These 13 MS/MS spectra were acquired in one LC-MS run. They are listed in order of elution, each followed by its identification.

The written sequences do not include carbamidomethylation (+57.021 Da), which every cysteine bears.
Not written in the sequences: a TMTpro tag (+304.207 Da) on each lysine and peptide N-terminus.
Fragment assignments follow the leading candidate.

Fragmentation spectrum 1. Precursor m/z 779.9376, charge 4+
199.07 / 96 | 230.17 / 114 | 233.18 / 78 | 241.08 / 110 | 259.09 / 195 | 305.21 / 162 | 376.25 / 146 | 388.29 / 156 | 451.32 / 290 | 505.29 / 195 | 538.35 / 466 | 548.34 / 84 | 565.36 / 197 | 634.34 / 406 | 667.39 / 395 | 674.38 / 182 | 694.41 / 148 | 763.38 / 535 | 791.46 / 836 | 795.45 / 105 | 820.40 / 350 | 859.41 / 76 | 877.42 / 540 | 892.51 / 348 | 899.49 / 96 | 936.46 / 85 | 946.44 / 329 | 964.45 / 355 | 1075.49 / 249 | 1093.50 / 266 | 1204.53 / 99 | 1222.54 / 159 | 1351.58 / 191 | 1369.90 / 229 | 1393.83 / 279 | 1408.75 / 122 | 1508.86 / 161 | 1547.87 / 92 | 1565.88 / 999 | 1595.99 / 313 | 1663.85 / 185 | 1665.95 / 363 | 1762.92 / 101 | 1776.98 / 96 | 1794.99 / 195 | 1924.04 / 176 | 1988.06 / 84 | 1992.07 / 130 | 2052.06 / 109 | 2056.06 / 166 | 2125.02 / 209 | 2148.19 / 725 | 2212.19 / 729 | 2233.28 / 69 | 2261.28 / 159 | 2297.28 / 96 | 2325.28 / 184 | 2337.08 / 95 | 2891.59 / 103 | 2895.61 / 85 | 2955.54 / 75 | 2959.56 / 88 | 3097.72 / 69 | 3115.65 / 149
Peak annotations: 451.32 [y1 +K], 565.36 [y2 +N], 694.41 [y3 +E], 791.46 [y4 +P], 1369.90 [b4], 1595.99 [b6 +PE], 548.34 [y2-NH3], 305.21 [whole tag]
Possible sequences:
1. KEAKPEPM(ox)EEDLPENK - 0.90

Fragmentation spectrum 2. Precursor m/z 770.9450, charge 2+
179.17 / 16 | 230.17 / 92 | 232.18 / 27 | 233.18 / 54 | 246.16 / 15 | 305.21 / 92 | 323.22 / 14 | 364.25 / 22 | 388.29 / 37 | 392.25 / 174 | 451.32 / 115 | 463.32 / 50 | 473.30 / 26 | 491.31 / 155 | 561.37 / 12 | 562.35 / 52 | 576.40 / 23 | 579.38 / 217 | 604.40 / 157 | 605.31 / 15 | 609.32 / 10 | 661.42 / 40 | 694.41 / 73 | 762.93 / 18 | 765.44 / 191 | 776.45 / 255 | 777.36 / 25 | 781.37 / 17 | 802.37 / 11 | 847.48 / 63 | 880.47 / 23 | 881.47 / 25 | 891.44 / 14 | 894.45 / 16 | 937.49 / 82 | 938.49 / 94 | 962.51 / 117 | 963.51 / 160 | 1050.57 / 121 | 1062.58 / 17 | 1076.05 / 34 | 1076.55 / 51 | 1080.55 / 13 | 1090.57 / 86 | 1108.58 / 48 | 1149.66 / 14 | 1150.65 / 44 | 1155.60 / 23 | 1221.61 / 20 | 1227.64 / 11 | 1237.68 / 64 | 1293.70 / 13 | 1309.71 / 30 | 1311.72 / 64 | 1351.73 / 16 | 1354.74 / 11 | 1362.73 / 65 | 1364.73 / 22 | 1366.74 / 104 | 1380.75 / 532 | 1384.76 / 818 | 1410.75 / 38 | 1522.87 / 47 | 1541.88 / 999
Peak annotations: 451.32 [y1 +K], 579.38 [y2 +Q], 694.41 [y3 +D], 765.44 [y4 +A], 880.47 [y5 +D], 937.49 [y6 +G], 1050.57 [y7 +L], 392.25 [b1 +S], 491.31 [b2 +V], 604.40 [b3 +L], 661.42 [b4 +G], 776.45 [b5 +D], 847.48 [b6 +A], 962.51 [b7 +D], 1090.57 [b8 +Q], 561.37 [y2-H2O], 562.35 [y2-NH3], 473.30 [b2-H2O], 364.25 [a1], 463.32 [a2], 576.40 [a3], 1062.58 [a8], 305.21 [whole tag], 881.47 [y5 iso1], 938.49 [y6 iso1]
Possible sequences:
1. SVLGDADQK - 0.99

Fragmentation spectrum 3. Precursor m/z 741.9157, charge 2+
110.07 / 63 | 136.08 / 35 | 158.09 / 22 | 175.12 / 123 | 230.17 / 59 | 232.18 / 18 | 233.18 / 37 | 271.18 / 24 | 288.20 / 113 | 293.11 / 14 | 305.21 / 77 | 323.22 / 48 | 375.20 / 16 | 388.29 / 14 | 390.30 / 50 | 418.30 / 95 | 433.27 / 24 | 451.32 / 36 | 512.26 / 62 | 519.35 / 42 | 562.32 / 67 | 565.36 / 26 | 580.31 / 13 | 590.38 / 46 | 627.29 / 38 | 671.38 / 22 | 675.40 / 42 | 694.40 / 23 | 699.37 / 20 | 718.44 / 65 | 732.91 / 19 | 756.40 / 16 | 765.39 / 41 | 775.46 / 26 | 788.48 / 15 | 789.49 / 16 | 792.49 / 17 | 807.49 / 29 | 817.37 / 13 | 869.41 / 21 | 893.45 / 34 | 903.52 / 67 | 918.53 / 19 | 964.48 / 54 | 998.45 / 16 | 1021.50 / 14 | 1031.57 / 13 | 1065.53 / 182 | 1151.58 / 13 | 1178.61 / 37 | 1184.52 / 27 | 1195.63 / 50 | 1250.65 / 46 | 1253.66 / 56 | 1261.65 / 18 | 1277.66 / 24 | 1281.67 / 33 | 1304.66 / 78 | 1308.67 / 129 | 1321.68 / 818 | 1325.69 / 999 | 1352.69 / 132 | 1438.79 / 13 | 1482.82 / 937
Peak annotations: 175.12 [y1 +R], 288.20 [y2 +L], 580.31 [y4 +YE], 765.39 [y6 +GQ], 893.45 [y7 +Q], 964.48 [y8 +A], 1065.53 [y9 +T], 418.30 [b1 +I], 519.35 [b2 +T], 590.38 [b3 +A], 718.44 [b4 +Q], 775.46 [b5 +G], 903.52 [b6 +Q], 1195.63 [b8 +YE], 158.09 [y1-NH3], 271.18 [y2-NH3], 1178.61 [b8-NH3], 390.30 [a1], 732.91 [precursor-H2O²⁺], 1482.82 [precursor], 136.08 [imm. Y], 305.21 [whole tag]
Possible sequences:
1. ITAQGQYELR - 0.99

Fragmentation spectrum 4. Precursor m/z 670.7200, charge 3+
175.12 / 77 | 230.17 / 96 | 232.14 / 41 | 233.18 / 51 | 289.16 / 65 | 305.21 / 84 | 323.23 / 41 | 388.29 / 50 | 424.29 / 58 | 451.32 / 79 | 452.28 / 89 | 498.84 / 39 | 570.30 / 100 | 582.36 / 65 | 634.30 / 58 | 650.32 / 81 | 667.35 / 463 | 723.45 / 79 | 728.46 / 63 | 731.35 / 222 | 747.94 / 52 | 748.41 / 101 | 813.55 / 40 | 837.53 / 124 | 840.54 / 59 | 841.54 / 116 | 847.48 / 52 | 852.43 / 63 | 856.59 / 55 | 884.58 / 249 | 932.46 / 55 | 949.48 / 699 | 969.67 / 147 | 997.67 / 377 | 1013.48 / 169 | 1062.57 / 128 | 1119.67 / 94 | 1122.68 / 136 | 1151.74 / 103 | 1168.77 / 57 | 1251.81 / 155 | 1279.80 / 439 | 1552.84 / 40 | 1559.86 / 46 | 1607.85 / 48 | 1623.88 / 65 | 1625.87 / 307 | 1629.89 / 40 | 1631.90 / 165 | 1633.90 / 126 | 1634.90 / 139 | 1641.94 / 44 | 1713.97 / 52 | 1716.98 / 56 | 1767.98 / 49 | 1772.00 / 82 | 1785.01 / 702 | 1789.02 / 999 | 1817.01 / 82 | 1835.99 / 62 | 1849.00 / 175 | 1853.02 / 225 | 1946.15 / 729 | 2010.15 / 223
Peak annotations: 175.12 [y1 +R], 232.14 [y2 +G], 634.30 [y6], 731.35 [y7 +P], 1013.48 [y10 +PGQ], 452.28 [b1 +F], 884.58 [b2 +K], 997.67 [b3 +L], 1151.74 [b5 +PG], 1279.80 [b6 +Q], 570.30 [y6-CH4SO], 667.35 [y7-CH4SO], 852.43 [y9-CH4SO], 949.48 [y10-CH4SO], 1062.57 [y11-CH4SO], 424.29 [a1], 856.59 [a2], 969.67 [a3], 1251.81 [a6], 2010.15 [precursor], 305.21 [whole tag]
Possible sequences:
1. FKLPGQPPASM(ox)GR - 0.99

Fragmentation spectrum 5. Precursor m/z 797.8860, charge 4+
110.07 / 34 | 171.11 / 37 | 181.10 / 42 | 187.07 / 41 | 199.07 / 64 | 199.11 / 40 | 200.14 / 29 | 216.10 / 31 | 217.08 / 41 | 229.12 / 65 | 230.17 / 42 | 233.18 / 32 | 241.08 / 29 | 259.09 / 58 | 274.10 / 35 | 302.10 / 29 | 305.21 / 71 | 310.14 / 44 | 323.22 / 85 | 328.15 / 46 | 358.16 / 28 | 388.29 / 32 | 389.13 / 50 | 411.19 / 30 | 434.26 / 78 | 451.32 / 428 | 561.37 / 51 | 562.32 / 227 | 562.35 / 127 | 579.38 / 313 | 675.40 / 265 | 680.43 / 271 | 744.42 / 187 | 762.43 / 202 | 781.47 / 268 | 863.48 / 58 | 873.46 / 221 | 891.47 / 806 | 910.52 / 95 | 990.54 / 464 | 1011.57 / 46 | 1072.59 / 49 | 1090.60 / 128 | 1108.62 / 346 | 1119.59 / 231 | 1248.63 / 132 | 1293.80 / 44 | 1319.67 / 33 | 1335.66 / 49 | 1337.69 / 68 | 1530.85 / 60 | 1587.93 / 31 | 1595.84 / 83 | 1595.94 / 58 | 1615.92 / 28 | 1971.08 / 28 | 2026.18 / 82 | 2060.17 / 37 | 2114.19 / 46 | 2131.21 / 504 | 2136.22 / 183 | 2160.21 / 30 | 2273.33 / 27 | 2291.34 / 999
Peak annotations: 451.32 [y1 +K], 579.38 [y2 +Q], 680.43 [y3 +T], 781.47 [y4 +T], 910.52 [y5 +E], 1011.57 [y6 +T], 1108.62 [y7 +P], 1337.69 [y10 +GGD], 434.26 [b1 +E], 562.32 [b2 +Q], 675.40 [b3 +L], 762.43 [b4 +S], 891.47 [b5 +E], 990.54 [b6 +V], 1119.59 [b7 +E], 1248.63 [b8 +E], 1335.66 [b9 +S], 561.37 [y2-H2O], 562.35 [y2-NH3], 1090.60 [y7-H2O], 1319.67 [y10-H2O], 744.42 [b4-H2O], 873.46 [b5-H2O], 863.48 [a5], 171.11 [int PT-CO], 181.10 [int PT-H2O], 187.07 [int GE], 199.07 [int SE-H2O], 199.11 [int PT], 216.10 [int SQ], 217.08 [int SE], 229.12 [int EV], 241.08 [int EE-H2O], 259.09 [int EE], 274.10 [int ESG], 302.10 [int GED], 310.14 [int PTE-H2O], 328.15 [int PTE], 358.16 [int EVE], 389.13 [int SGED], 305.21 [whole tag]
Possible sequences:
1. EQLSEVEESGEDSQGGDPTETTQK - 0.99

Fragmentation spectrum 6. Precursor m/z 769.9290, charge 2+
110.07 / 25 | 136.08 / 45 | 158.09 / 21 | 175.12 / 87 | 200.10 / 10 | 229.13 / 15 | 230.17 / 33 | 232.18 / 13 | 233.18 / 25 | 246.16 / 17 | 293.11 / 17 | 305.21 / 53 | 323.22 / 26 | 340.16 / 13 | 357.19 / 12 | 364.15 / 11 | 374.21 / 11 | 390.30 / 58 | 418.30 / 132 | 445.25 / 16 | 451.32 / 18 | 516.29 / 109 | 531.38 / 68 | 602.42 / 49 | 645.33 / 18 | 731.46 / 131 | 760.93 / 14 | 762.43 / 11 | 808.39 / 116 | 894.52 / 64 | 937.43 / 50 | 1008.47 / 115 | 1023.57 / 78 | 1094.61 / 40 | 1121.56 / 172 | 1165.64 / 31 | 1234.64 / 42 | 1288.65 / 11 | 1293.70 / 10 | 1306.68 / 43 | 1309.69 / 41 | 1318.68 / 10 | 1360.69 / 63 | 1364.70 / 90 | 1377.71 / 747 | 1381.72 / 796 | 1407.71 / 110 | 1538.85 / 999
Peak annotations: 175.12 [y1 +R], 246.16 [y2 +A], 374.21 [y3 +Q], 445.25 [y4 +A], 516.29 [y5 +A], 645.33 [y6 +E], 808.39 [y7 +Y], 937.43 [y8 +E], 1008.47 [y9 +A], 1121.56 [y10 +L], 418.30 [b1 +L], 531.38 [b2 +L], 602.42 [b3 +A], 731.46 [b4 +E], 894.52 [b5 +Y], 1023.57 [b6 +E], 1094.61 [b7 +A], 1165.64 [b8 +A], 1293.70 [b9 +Q], 158.09 [y1-NH3], 229.13 [y2-NH3], 357.19 [y3-NH3], 390.30 [a1], 760.93 [precursor-H2O²⁺], 1538.85 [precursor], 364.15 [int AEY], 136.08 [imm. Y], 305.21 [whole tag]
Possible sequences:
1. LLAEYEAAQAR - 0.99

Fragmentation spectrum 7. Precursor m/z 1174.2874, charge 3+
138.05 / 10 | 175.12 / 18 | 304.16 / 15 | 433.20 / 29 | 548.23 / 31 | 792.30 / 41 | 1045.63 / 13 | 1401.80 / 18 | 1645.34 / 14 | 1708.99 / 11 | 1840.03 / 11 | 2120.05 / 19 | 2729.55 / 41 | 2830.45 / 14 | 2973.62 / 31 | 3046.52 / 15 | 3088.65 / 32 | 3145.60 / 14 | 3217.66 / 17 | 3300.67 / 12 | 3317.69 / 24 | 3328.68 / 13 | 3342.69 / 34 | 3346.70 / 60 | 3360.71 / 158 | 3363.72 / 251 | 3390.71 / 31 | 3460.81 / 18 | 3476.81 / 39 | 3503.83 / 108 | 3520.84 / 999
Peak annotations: 175.12 [y1 +R], 304.16 [y2 +E], 433.20 [y3 +E], 548.23 [y4 +D], 792.30 [y6 +ED], 2120.05 [y16], 2830.45 [y23], 3046.52 [y25 +SE], 3145.60 [y26 +V], 1045.63 [b7], 1401.80 [b11], 1708.99 [b14 +PPI], 1840.03 [b15 +M], 2729.55 [b21], 2973.62 [b23 +ED], 3088.65 [b24 +D], 3217.66 [b25 +E], 3346.70 [b26 +E], 3520.84 [precursor]
Possible sequences:
1. AVSEVVRPASTPPIMASAIKDEDDEER - 0.90

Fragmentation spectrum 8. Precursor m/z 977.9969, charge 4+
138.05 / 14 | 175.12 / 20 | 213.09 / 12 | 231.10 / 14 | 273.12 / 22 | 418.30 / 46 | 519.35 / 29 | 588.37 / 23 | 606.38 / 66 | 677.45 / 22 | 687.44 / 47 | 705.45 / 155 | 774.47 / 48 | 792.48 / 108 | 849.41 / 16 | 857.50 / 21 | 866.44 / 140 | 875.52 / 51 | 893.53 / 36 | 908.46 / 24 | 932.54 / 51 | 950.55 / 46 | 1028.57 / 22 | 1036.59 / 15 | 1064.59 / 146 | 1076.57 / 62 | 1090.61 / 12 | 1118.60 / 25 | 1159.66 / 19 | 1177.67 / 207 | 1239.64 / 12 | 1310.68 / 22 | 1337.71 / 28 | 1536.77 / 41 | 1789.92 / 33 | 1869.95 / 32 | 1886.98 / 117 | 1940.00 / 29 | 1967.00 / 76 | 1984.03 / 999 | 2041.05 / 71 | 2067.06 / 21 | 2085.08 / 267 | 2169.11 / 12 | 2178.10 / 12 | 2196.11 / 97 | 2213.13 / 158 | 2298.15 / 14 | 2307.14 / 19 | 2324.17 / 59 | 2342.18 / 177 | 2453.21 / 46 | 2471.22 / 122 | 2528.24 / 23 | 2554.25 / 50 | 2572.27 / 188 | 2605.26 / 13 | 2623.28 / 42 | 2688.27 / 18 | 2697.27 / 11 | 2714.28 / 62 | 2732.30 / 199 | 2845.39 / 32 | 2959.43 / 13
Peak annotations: 175.12 [y1 +R], 866.44 [y7], 1076.57 [y9 +PI], 1239.64 [y10 +Y], 1310.68 [y11 +A], 1536.77 [y13 +PE], 1789.92 [y15 +PR], 1886.98 [y16 +P], 1984.03 [y17 +P], 2085.08 [y18 +T], 2213.13 [y19 +Q], 2342.18 [y20 +E], 2471.22 [y21 +E], 2572.27 [y22 +T], 2732.30 [y23 +C], 2845.39 [y24 +L], 2959.43 [y25 +N], 418.30 [b1 +I], 519.35 [b2 +T], 606.38 [b3 +S], 705.45 [b4 +V], 792.48 [b5 +S], 893.53 [b6 +T], 950.55 [b7 +G], 1064.59 [b8 +N], 1177.67 [b9 +L], 1337.71 [b10 +C], 849.41 [y7-NH3], 1869.95 [y16-NH3], 1967.00 [y17-NH3], 2067.06 [y18-H2O], 2196.11 [y19-NH3], 2324.17 [y20-H2O], 2554.25 [y22-H2O], 2714.28 [y23-H2O], 588.37 [b3-H2O], 687.44 [b4-H2O], 774.47 [b5-H2O], 875.52 [b6-H2O], 932.54 [b7-H2O], 1159.66 [b9-H2O], 677.45 [a4], 1036.59 [a8], 213.09 [int TE-H2O], 231.10 [int TE], 273.12 [int TGN]
Possible sequences:
1. ITSVSTGNLCTEEQTPPPRPEAYPIPTQTYTR - 0.99

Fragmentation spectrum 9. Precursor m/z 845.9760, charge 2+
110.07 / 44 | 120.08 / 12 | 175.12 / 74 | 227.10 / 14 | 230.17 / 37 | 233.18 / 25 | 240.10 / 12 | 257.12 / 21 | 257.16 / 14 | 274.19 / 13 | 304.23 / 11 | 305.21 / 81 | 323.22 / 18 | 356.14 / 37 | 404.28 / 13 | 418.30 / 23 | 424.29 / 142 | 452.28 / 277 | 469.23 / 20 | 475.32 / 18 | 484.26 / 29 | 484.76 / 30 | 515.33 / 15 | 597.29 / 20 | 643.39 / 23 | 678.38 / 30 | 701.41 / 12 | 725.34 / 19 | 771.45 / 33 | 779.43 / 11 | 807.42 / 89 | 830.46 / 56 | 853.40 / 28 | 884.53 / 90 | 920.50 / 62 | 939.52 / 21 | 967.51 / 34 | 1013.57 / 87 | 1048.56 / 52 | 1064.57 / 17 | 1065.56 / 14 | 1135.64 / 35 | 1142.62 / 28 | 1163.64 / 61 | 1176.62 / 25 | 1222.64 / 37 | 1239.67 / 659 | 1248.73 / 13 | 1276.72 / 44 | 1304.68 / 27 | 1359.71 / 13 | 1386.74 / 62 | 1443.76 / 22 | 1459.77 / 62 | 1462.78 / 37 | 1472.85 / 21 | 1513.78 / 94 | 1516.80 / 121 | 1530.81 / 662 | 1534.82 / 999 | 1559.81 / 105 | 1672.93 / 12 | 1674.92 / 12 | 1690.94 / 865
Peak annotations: 175.12 [y1 +R], 274.19 [y2 +V], 515.33 [y4 +QI], 643.39 [y5 +Q], 771.45 [y6 +Q], 884.53 [y7 +I], 1013.57 [y8 +E], 1142.62 [y9 +E], 1239.67 [y10 +P], 452.28 [b1 +F], 678.38 [b3 +PE], 807.42 [b4 +E], 920.50 [b5 +I], 1048.56 [b6 +Q], 1176.62 [b7 +Q], 1304.68 [b8 +Q], 257.16 [y2-NH3], 1222.64 [y10-NH3], 424.29 [a1], 779.43 [a4], 1690.94 [precursor], 356.14 [int PEE], 469.23 [int PEEI], 597.29 [int PEEIQ], 725.34 [int PEEIQQ], 120.08 [imm. F], 305.21 [whole tag]
Possible sequences:
1. FPEEIQQQIVR - 0.99

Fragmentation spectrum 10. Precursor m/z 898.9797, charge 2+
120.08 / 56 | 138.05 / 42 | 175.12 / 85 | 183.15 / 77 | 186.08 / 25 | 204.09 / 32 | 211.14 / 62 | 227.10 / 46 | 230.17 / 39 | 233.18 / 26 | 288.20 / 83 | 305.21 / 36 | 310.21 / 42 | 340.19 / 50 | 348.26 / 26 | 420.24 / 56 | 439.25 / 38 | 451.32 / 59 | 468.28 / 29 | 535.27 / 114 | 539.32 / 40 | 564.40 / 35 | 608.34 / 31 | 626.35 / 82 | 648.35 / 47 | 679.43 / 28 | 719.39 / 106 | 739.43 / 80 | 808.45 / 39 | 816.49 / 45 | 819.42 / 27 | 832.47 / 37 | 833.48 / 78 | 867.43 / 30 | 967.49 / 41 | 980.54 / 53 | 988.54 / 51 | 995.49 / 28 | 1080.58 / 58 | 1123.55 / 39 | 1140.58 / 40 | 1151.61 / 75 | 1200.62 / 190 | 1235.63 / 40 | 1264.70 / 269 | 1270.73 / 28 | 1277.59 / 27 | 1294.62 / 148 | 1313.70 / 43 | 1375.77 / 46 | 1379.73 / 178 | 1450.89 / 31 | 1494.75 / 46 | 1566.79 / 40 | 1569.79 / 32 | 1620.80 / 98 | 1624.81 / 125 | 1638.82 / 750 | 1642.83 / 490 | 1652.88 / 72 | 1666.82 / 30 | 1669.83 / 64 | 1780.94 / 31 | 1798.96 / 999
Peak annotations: 175.12 [y1 +R], 288.20 [y2 +L], 420.24 [b1 +D], 535.27 [b2 +D], 648.35 [b3 +L], 719.39 [b4 +A], 832.47 [b5 +L], 120.08 [imm. F], 305.21 [whole tag]
Possible sequences:
1. DDLALFCLQELR - 0.90

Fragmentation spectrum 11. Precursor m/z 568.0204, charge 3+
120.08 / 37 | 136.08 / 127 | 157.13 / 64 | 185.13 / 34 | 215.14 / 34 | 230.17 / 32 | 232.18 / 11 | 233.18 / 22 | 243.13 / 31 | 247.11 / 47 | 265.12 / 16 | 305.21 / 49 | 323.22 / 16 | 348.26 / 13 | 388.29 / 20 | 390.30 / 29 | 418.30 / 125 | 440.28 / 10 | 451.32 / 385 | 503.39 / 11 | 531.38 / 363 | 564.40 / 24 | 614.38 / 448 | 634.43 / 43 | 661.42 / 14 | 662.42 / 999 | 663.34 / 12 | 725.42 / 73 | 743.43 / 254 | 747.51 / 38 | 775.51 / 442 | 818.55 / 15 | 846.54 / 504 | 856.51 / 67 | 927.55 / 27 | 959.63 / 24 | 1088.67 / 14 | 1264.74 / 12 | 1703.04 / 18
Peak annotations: 451.32 [y1 +K], 614.38 [y2 +Y], 743.43 [y3 +E], 856.51 [y4 +I], 927.55 [y5 +A], 418.30 [b1 +L], 531.38 [b2 +L], 662.42 [b3 +M], 775.51 [b4 +I], 846.54 [b5 +A], 959.63 [b6 +I], 1088.67 [b7 +E], 725.42 [y3-H2O], 390.30 [a1], 503.39 [a2], 634.43 [a3], 747.51 [a4], 818.55 [a5], 157.13 [int IA-CO], 185.13 [int IA], 215.14 [int IE-CO], 243.13 [int IE], 136.08 [imm. Y], 305.21 [whole tag]
Possible sequences:
1. LLMIAIEYK - 0.99

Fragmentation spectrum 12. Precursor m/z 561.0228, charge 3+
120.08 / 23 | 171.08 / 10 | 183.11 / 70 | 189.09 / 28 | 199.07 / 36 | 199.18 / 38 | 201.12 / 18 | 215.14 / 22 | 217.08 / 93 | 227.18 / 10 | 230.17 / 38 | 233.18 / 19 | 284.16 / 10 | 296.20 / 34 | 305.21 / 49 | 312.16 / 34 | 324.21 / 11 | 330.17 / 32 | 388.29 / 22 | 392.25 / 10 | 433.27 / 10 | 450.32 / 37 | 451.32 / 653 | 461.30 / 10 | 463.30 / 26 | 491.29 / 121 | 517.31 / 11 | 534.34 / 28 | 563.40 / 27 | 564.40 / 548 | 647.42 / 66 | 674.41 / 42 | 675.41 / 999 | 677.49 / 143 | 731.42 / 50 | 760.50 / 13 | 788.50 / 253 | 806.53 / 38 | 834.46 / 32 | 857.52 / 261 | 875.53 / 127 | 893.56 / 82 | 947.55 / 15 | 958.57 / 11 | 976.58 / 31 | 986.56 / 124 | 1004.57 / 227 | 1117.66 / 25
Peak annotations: 451.32 [y1 +K], 564.40 [y2 +L], 677.49 [y3 +L], 806.53 [y4 +E], 893.56 [y5 +S], 491.29 [b1 +W], 675.41 [b3 +AI], 788.50 [b4 +I], 875.53 [b5 +S], 1004.57 [b6 +E], 1117.66 [b7 +L], 857.52 [b5-H2O], 986.56 [b6-H2O], 463.30 [a1], 534.34 [a2], 647.42 [a3], 760.50 [a4], 976.58 [a6], 183.11 [int IS-H2O], 189.09 [int SE-CO], 199.07 [int SE-H2O], 199.18 [int II-CO], 201.12 [int IS], 217.08 [int SE], 227.18 [int II], 312.16 [int ISE-H2O], 330.17 [int ISE], 305.21 [whole tag]
Possible sequences:
1. WAIISELLK - 0.99

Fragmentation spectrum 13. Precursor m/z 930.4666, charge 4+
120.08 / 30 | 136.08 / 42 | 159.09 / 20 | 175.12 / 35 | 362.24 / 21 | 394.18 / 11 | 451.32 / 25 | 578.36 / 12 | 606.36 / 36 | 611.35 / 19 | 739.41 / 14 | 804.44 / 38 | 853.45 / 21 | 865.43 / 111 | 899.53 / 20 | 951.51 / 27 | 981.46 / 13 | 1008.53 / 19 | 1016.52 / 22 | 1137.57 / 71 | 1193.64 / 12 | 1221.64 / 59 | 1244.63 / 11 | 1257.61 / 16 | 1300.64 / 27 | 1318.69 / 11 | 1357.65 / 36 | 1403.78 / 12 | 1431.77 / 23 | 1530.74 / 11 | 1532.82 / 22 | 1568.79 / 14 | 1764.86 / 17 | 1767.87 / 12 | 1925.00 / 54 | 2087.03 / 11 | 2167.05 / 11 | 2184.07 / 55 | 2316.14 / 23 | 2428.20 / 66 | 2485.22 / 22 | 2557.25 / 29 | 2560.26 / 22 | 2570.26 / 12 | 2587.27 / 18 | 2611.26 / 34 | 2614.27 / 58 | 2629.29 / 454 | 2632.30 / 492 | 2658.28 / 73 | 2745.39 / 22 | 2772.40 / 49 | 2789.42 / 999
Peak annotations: 451.32 [y1 +K], 611.35 [y2 +C], 739.41 [y3 +Q], 853.45 [y4 +N], 1016.52 [y5 +Y], 1244.63 [y7 +DI], 804.44 [b4], 951.51 [b5 +F], 1008.53 [b6 +G], 1137.57 [b7 +E], 1300.64 [b8 +Y], 1530.74 [b10-H2O], 120.08 [imm. F], 136.08 [imm. Y]
Possible sequences:
1. LEQEFGEYFTAIVQGDTLEDIYNQCK - 0.90

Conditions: Organism of origin: Rattus norvegicus. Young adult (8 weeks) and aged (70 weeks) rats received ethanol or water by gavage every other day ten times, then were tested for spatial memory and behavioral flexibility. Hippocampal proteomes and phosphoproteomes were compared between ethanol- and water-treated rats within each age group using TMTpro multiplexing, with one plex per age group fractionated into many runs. Sample details: material: hippocampus; time: aged (70 weeks old at start); tmt mix: ethanol gavage and water gavage rats; fraction: 24. Protease for the digest: trypsin. Data acquired on Q Exactive HF.